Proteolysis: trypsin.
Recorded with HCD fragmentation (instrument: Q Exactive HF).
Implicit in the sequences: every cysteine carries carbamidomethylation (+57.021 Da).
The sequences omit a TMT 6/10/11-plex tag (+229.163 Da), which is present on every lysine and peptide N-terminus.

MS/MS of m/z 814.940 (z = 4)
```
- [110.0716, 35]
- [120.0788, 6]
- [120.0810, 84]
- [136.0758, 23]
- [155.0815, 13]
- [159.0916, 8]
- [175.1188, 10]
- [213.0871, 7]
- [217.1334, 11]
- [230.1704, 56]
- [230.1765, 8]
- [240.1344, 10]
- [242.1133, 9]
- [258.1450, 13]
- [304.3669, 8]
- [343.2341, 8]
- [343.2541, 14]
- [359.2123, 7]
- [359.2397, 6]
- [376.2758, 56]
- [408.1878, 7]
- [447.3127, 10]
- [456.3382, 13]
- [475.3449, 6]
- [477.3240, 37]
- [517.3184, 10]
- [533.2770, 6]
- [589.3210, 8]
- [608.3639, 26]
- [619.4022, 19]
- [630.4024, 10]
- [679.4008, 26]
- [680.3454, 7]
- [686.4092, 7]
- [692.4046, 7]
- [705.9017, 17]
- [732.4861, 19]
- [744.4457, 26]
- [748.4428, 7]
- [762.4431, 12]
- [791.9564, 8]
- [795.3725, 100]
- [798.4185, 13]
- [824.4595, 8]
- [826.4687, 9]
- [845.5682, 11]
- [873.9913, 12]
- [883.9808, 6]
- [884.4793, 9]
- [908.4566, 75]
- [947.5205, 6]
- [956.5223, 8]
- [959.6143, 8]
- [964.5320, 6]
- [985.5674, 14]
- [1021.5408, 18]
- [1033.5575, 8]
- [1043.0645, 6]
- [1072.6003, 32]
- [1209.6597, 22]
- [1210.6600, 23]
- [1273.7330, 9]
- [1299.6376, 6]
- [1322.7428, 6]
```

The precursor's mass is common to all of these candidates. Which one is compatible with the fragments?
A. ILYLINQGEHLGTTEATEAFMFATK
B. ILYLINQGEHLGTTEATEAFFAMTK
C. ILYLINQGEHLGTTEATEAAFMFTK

Answer: B, ILYLINQGEHLGTTEATEAFFAMTK.

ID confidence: 99%
Fragment ions: 376.2758 = y_1, 477.3240 = y_2, 608.3639 = y_3, 679.4008 = y_4, 826.4687 = y_5, 343.2541 = b_1, 456.3382 = b_2, 619.4022 = b_3, 732.4861 = b_4, 845.5682 = b_5, 959.6143 = b_6, 1273.7330 = b_9, 705.9017 = b_10(2+), 762.4431 = b_11(2+), 956.5223 = b_15(2+), 947.5205 = b_15-H2O(2+), 1033.5575 = b_17-H2O(2+), 110.0716 = immonium H, 120.0810 = immonium F, 136.0758 = immonium Y, 230.1704 = tag ion